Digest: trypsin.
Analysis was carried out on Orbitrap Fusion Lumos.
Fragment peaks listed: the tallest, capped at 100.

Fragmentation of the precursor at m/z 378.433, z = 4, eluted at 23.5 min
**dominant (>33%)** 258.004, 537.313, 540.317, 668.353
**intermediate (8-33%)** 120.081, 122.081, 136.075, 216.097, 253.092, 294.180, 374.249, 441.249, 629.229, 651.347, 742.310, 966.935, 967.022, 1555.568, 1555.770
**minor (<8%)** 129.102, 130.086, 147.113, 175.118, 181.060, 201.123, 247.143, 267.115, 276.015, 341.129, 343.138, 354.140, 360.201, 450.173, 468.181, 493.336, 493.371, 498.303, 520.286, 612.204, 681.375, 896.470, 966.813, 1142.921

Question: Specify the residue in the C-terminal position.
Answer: R (arginine).

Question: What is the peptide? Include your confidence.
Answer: {"TDHNFDLMYAKR": "99%"}

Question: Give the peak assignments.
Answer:
| m/z | ion |
|---|---|
| 175.12 | y1 |
| 374.25 | y3 |
| 537.31 | y4 |
| 668.35 | y5 |
| 896.47 | y7 |
| 354.14 | b3 |
| 468.18 | b4 |
| 520.29 | y4-NH3 |
| 450.17 | b4-H2O |
| 120.08 | imm. F |
| 136.08 | imm. Y |